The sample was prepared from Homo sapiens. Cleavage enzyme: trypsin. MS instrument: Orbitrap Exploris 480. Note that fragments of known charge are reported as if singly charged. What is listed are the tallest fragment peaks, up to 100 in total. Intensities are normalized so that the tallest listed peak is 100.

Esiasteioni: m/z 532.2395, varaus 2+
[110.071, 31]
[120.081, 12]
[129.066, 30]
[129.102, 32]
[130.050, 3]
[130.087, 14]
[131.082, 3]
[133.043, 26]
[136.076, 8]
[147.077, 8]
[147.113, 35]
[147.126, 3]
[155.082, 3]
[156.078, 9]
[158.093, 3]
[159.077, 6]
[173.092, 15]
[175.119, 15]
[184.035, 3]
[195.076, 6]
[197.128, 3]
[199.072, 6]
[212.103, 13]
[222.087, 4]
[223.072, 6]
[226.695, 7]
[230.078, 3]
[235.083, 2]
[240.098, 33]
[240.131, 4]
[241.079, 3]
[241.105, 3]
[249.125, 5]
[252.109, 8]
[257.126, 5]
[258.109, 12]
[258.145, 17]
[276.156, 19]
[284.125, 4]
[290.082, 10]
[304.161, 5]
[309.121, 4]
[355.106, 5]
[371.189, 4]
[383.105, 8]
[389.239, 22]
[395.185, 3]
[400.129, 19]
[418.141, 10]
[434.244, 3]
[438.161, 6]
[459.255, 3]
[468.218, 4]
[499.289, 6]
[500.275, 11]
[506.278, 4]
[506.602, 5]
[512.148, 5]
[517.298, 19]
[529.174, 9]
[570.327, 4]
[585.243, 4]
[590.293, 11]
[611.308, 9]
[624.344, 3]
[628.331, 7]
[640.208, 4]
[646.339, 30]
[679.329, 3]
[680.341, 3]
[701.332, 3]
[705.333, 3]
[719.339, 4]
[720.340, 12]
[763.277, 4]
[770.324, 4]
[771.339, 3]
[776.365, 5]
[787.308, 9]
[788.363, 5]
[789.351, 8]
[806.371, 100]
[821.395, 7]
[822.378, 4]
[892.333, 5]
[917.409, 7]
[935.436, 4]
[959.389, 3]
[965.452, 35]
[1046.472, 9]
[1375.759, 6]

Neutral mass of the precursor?
1062.464 Da, the result of (m/z minus 1.00728) times 2.

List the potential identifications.
EQC(cam)EQLEK [99%]

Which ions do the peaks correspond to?
y1-H2O (129.102), y1-NH3 (130.087), imm C(cam) (133.043), y1 (147.113), b2-H2O (240.098), b2-NH3 (241.079), b2 (258.109), y2-H2O (258.145), y2 (276.156), int(C(cam)E) (290.082), y3 (389.239), b3-H2O (400.129), b3 (418.141), y4-H2O (499.289), y4-NH3 (500.275), y4 (517.298), b4-H2O (529.174), y5-H2O (628.331), y5 (646.339), y6-H2O (788.363), y6-NH3 (789.351), y6 (806.371), y7-NH3 (917.409)